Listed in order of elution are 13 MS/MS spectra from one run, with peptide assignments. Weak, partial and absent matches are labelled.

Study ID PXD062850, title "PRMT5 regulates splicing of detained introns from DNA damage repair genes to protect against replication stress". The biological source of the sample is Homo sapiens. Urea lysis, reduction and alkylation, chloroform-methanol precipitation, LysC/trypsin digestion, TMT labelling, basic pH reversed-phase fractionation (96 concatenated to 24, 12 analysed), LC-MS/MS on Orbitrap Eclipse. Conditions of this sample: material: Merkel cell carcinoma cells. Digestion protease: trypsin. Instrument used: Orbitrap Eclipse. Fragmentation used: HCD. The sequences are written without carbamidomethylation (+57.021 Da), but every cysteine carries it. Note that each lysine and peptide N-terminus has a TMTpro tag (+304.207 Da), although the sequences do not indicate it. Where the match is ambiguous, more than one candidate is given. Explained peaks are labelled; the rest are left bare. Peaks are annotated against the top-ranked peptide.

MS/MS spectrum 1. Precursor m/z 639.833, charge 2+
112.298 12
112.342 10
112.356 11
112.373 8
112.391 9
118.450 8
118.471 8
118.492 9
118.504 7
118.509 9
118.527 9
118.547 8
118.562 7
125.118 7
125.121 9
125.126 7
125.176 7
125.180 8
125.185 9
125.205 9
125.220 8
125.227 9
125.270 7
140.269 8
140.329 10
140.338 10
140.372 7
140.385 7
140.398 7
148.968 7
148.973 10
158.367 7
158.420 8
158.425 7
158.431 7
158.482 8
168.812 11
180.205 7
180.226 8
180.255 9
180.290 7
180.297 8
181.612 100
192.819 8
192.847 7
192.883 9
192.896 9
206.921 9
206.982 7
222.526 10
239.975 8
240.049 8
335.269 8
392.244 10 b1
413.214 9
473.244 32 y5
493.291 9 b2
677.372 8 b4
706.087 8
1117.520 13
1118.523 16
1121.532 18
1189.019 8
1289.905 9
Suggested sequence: STPSEPGSGR
Posterior probability: 60%
Also possible: anything else (prob. 40%)

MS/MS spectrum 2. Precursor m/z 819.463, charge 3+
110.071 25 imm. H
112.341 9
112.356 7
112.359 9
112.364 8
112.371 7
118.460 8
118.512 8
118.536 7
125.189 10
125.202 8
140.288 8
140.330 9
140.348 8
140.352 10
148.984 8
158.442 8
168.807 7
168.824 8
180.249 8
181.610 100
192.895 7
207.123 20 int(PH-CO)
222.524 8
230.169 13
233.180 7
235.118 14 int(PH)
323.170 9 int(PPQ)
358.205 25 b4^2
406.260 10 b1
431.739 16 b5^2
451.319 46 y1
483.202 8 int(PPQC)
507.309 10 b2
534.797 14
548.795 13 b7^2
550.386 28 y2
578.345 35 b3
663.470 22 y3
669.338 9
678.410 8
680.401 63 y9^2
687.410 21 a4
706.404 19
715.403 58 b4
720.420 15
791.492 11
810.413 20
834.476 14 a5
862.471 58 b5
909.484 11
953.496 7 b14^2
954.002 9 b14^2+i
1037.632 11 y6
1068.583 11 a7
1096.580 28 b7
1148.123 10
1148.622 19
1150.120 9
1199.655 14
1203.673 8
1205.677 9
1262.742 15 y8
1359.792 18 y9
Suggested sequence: TTAHFPHPPQCTLLVK picked at isotope +1
Posterior probability: 99%
Protein match: ER membrane protein complex subunit 1 (EMC1, Q8N766)
Protein positions: 577-592

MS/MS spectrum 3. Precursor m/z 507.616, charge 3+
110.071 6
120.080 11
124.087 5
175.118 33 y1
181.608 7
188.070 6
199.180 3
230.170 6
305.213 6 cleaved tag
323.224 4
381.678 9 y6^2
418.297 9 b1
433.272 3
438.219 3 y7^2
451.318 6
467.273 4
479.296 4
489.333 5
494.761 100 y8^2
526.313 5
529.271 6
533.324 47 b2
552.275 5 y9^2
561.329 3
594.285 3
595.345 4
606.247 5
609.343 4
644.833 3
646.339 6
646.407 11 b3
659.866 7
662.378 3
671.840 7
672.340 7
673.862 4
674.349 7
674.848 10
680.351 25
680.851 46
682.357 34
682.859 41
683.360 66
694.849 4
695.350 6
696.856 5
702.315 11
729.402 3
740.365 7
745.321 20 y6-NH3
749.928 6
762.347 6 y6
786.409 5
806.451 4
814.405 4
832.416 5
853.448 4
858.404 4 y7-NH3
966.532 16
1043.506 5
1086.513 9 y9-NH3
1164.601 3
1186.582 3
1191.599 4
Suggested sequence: IDIIPNPQER plus a sodium ion in place of a proton (+21.982 Da), site not determined
Posterior probability: 90%

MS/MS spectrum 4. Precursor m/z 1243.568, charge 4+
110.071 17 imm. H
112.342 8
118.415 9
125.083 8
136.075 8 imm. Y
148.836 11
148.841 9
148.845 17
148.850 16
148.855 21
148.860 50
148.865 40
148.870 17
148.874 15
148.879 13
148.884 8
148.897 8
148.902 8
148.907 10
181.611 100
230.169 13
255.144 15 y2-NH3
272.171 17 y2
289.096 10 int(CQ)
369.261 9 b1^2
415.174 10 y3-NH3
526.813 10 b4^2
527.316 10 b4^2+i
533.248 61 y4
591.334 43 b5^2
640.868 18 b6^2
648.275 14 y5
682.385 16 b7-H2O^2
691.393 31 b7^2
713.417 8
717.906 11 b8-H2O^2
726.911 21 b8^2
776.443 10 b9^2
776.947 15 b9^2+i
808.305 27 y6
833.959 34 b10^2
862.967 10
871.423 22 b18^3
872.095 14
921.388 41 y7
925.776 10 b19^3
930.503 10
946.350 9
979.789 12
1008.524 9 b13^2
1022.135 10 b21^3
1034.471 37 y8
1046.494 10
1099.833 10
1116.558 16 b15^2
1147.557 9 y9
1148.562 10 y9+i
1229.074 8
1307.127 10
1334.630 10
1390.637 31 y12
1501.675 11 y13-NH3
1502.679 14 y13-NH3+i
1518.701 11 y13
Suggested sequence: KGEEEVTAVDGYETDHQDYCEVCQQGGEIILCDTCPR picked at isotope +2
Posterior probability: 95%
Protein match: Chromodomain-helicase-DNA-binding protein 4 (CHD4, Q14839)
Protein positions: 354-390

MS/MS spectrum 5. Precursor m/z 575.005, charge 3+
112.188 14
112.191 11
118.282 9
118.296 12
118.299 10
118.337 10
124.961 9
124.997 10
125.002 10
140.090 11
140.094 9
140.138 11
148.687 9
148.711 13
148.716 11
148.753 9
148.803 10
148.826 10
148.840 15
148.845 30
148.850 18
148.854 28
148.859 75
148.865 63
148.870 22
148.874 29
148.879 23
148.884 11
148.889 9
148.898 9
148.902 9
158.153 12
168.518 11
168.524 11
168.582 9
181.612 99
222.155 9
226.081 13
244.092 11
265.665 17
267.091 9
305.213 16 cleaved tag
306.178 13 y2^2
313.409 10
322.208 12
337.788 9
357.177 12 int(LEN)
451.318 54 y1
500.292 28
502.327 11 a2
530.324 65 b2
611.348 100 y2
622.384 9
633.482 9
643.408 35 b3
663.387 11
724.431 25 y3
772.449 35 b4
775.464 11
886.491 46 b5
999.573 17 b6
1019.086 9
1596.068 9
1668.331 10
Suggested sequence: PQLENLLCK
Posterior probability: 99%
Protein match: E3 ubiquitin-protein ligase UBR4 (UBR4, Q5T4S7)
Protein positions: 3758-3766

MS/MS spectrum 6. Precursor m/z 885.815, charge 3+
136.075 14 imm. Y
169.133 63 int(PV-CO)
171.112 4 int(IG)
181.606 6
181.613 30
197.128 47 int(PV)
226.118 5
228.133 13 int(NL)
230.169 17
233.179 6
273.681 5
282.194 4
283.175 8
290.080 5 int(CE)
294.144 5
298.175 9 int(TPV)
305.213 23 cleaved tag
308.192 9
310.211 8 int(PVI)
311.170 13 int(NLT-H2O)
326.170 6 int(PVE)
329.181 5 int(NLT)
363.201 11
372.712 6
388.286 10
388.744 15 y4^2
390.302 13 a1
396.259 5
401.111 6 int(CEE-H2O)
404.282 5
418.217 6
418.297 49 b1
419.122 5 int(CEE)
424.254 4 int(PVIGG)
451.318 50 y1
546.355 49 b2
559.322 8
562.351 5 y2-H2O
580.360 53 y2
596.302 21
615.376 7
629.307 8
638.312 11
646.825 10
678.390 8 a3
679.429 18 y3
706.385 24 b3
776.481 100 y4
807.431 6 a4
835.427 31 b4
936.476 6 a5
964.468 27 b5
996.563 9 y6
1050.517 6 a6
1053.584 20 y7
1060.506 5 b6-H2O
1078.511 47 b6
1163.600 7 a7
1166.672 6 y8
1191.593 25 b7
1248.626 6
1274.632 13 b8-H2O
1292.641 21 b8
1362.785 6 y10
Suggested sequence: IQCEENLTPVIGGYPVEK picked at isotope +1
Posterior probability: 99%
Protein match: Cartilage-associated protein (CRTAP, O75718)
Protein positions: 275-292

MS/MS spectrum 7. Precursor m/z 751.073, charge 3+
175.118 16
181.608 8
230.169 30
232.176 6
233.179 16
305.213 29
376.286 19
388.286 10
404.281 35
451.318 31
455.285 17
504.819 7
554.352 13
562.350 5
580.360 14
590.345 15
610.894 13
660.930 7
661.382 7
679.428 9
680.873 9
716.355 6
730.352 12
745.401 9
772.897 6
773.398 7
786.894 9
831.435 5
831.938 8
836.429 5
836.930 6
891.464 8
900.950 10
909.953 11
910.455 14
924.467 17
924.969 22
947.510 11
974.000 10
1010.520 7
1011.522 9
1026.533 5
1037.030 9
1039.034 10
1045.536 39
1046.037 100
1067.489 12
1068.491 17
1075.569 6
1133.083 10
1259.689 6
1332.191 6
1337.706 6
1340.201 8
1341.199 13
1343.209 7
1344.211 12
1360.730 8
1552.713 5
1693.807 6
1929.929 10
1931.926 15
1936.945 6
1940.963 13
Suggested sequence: no confident match

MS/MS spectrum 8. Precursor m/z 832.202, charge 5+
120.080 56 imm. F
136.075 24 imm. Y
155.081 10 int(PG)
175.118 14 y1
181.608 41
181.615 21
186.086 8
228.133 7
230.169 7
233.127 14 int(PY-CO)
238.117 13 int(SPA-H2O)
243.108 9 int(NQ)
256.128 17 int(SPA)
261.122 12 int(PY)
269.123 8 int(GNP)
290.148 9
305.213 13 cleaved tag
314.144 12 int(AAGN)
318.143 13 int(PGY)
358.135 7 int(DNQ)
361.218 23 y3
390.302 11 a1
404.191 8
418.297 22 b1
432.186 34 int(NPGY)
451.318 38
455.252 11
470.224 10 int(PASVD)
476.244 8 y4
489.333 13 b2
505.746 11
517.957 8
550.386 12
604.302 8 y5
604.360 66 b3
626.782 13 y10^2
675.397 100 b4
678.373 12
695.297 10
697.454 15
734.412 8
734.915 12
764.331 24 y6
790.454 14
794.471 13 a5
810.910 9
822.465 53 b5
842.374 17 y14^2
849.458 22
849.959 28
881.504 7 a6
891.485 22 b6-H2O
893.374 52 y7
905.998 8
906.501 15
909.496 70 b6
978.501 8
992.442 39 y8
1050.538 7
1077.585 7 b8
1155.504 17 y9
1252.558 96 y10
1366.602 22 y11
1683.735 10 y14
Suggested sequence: IADAFSPASVDNQLN[Deamidated]AQLAAGNPGYNPYVECQDSVR
Posterior probability: 35%
Also possible: IADAFSPASVDNQLNAQLAAGN[Deamidated]PGYNPYVECQDSVR (prob. 30%); IADAFSPASVDNQLNAQLAAGNPGYNPYVECQDSVR picked at isotope +1 (prob. 10%); IADAFSPASVDNQLNAQ[Deamidated]LAAGNPGYNPYVECQDSVR (prob. 5%); anything else (prob. 20%)
The 1 Da shift has two readings: isotope or deamidation.
Protein match: Lipolysis-stimulated lipoprotein receptor (LSR, Q86X29)
Protein positions: 136-171

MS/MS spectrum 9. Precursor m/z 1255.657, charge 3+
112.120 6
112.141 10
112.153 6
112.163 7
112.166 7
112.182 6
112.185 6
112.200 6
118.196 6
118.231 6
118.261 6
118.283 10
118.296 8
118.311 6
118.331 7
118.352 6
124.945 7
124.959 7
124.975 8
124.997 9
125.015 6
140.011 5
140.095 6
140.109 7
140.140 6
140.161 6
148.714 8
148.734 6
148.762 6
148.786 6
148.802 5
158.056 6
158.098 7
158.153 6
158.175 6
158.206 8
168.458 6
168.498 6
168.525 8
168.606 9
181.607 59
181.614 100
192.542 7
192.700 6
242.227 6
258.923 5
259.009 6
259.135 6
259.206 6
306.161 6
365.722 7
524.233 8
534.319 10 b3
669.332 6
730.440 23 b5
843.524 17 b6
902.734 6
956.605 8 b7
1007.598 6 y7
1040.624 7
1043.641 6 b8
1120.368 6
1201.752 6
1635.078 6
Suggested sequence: ATGPVLISTADFEGPMPSAPPEAESPLASTSK picked at isotope +1
Posterior probability: 60%
Also possible: anything else (prob. 40%)

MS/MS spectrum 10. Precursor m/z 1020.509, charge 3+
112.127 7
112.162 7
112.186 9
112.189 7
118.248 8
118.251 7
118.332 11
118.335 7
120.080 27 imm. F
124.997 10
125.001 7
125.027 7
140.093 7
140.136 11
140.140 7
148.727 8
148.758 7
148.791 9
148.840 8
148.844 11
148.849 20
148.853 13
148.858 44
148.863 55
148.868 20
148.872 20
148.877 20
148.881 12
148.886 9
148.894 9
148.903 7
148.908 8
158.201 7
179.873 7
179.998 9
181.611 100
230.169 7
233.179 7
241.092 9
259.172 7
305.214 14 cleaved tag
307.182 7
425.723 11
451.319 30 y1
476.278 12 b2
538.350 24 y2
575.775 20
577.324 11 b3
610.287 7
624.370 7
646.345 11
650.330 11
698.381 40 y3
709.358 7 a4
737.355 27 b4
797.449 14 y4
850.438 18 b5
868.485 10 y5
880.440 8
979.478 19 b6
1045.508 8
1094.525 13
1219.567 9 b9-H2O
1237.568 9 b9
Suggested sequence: GNTCLENGSFLLNFTGCAVCSK picked at isotope +2
Posterior probability: 98%
Protein match: Protein Churchill (CHURC1, Q8WUH1)
Protein positions: 14-35

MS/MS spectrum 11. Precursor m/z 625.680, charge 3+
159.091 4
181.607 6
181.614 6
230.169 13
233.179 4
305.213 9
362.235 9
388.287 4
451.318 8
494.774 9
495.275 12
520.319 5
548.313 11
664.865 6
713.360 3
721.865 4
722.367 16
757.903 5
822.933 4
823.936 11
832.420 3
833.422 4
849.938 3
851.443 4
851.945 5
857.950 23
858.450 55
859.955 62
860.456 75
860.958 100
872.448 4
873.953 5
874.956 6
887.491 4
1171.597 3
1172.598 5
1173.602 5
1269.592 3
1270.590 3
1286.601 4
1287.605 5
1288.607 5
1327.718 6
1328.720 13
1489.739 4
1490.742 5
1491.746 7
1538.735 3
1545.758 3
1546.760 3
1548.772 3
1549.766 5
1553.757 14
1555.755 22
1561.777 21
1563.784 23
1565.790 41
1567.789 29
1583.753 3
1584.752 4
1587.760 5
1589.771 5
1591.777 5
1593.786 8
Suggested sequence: no peptide assigned

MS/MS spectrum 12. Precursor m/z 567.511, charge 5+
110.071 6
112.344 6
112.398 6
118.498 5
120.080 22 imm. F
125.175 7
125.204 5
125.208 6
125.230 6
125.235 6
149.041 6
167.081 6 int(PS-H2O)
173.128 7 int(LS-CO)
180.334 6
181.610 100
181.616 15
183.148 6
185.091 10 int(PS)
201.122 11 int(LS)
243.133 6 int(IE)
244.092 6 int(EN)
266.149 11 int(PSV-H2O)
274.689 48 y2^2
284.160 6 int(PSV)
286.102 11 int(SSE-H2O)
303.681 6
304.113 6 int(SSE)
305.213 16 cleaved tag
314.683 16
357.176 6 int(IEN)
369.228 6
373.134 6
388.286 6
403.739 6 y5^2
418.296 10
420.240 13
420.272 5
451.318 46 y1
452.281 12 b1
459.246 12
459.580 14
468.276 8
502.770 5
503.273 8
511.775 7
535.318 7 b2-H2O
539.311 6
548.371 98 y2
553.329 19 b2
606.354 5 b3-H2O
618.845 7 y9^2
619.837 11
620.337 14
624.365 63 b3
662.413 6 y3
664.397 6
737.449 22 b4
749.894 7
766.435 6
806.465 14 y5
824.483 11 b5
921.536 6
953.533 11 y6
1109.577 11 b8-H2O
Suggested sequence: FTALSSESIENLPSVFGSNPK picked at isotope +1
Posterior probability: 99%
Protein match: Golgi-specific brefeldin A-resistance guanine nucleotide exchange factor 1 (GBF1, Q92538)
Protein positions: 985-1005

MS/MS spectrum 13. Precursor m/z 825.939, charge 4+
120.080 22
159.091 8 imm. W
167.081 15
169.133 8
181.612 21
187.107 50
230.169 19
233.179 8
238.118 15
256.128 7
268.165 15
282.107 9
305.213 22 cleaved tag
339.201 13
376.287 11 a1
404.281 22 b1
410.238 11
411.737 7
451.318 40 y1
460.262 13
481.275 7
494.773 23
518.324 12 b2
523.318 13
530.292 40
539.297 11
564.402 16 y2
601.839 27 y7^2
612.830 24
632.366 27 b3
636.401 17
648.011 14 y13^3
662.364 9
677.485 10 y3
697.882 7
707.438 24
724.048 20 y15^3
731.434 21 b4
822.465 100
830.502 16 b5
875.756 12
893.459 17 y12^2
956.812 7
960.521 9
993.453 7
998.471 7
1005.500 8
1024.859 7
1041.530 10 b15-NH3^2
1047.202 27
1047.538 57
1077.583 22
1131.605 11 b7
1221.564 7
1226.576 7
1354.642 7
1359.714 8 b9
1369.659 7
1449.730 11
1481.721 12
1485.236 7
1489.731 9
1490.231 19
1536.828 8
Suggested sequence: VNNVVWDLDRPLEEDCTLELLK, carrying a sodium ion in place of a proton (+21.982 Da) at an undetermined site
Posterior probability: 90%
Protein match: Threonine--tRNA ligase 1, cytoplasmic (TARS1, P26639)
Protein positions: 122-143